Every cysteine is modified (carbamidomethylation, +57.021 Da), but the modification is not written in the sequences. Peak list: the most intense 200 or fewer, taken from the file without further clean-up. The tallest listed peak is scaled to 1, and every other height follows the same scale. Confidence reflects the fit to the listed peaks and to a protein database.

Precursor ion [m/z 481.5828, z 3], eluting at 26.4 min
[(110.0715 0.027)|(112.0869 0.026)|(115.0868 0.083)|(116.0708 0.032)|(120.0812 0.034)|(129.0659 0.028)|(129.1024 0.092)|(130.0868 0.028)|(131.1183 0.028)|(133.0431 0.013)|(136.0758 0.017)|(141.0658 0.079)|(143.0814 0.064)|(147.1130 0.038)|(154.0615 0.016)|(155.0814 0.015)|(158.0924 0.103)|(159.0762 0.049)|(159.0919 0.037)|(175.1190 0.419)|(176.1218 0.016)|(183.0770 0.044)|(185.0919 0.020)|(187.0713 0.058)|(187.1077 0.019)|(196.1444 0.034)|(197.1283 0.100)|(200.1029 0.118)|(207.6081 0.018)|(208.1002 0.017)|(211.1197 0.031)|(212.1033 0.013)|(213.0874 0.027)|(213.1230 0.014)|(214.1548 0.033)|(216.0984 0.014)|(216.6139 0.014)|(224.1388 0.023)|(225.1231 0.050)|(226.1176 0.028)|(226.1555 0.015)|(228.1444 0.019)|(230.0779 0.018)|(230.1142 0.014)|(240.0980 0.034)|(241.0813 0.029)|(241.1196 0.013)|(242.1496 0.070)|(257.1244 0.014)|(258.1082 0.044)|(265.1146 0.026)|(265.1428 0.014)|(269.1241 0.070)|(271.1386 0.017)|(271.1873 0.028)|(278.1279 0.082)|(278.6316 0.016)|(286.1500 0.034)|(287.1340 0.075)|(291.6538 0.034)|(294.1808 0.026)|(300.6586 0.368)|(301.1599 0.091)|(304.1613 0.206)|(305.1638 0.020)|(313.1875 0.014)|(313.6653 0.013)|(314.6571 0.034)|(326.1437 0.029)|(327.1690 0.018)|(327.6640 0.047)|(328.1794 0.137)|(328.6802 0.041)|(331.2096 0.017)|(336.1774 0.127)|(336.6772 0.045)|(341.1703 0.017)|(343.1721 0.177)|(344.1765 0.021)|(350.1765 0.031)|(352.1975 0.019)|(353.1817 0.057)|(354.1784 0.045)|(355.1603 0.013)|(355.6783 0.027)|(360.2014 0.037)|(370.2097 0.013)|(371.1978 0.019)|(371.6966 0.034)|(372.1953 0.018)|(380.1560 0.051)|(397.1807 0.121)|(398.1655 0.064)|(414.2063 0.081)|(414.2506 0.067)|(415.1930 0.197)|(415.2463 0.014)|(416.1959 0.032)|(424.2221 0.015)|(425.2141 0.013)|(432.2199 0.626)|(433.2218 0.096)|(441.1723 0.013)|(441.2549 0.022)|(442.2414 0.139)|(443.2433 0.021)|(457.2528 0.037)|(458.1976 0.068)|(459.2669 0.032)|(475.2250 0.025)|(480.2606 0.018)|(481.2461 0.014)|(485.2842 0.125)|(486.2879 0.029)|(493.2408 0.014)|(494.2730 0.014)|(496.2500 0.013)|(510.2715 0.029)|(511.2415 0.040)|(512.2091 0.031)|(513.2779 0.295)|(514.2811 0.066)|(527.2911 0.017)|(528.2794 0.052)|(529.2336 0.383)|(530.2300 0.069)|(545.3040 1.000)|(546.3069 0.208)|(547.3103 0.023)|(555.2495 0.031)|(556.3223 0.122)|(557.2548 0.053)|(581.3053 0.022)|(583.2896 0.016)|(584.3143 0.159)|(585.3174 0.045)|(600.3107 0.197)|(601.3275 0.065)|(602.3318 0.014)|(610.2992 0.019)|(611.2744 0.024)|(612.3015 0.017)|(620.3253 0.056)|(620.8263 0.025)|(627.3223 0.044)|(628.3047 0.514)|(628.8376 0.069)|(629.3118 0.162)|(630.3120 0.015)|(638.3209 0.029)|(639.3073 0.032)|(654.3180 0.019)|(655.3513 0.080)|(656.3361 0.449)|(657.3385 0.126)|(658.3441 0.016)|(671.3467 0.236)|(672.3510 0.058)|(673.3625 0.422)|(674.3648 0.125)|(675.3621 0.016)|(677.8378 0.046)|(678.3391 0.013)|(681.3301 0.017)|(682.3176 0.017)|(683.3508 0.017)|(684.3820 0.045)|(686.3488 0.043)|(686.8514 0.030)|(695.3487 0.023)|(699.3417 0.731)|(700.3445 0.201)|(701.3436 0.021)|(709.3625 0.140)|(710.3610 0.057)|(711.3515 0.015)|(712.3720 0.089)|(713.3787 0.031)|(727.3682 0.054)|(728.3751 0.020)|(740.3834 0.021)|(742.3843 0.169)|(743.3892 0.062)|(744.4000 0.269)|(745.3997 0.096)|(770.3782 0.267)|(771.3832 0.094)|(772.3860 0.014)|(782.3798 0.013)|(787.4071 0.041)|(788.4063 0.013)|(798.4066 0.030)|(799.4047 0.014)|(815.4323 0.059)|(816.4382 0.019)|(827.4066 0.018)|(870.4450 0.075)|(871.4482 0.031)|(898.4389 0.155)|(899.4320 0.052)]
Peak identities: 112.0869 imm(R-NH3); 115.0868 int AA-CO; 143.0814 int AA; 158.0924 y1-NH3; 159.0762 a2; 175.1190 y1; 176.1218 y1 iso1; 187.0713 b2; 200.1029 int AQ; 207.6081 b4^2; 208.1002 y3-NH3^2; 214.1548 int QL-CO; 216.6139 y3^2; 228.1444 int AR; 230.1142 a3; 240.0980 b3-H2O; 242.1496 int QL; 258.1082 b3; 271.1386 int AAQ; 286.1500 y2-H2O; 287.1340 y2-NH3; 304.1613 y2; 305.1638 y2 iso1; 313.1875 int AQL; 314.6571 b6^2; 328.1794 y5-H2O^2; 328.6802 y5-H2O^2 iso1; 341.1703 b7-H2O^2; 343.1721 int DAR; 344.1765 int DAR iso1; 350.1765 b7^2; 370.2097 int QLQ; 397.1807 b4-NH3; 414.2063 b4; 415.1930 y3-NH3; 416.1959 y3-NH3 iso1; 432.2199 y3; 433.2218 y3 iso1; 442.2414 int ARDV; 443.2433 int ARDV iso1; 458.1976 int DARD; 512.2091 b5-NH3; 527.2911 y4-H2O; 528.2794 y4-NH3; 529.2336 b5; 545.3040 y4; 546.3069 y4 iso1; 547.3103 y4 iso2; 584.3143 y10-H2O^2; 600.3107 a6; 610.2992 b6-H2O; 611.2744 b6-NH3; 620.3253 y11-NH3^2; 620.8263 y11-NH3^2 iso1; 628.3047 b6; 628.8376 y11^2; 629.3118 b6 iso1; 630.3120 b6 iso2; 655.3513 y5-H2O; 656.3361 y5-NH3; 657.3385 y5-NH3 iso1; 658.3441 y5-NH3 iso2; 671.3467 a7; 672.3510 a7 iso1; 673.3625 y5; 674.3648 y5 iso1; 675.3621 y5 iso2; 677.8378 y12-NH3^2; 678.3391 y12-NH3^2 iso1; 681.3301 b7-H2O; 682.3176 b7-NH3; 686.3488 y12^2; 686.8514 y12^2 iso1; 699.3417 b7; 700.3445 b7 iso1; 701.3436 b7 iso2; 727.3682 y6-NH3; 728.3751 y6-NH3 iso1; 742.3843 a8; 743.3892 a8 iso1; 744.4000 y6; 745.3997 y6 iso1; 770.3782 b8; 771.3832 b8 iso1; 772.3860 b8 iso2; 798.4066 y7-NH3; 799.4047 y7-NH3 iso1; 815.4323 y7; 816.4382 y7 iso1; 870.4450 a9; 871.4482 a9 iso1; 898.4389 b9
Leading candidate: ADARDVAAQLQER (0.99)
Elemental formula: C58H99N21O22 | Precursor mass error: -0.5 ppm | Bond coverage: 12 of 12 | Precursor neutral mass: 1441.727 Da

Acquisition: Recorded for this sample: run type: standard. Fragmented by HCD. No biological sample was used; the peptides were synthesised.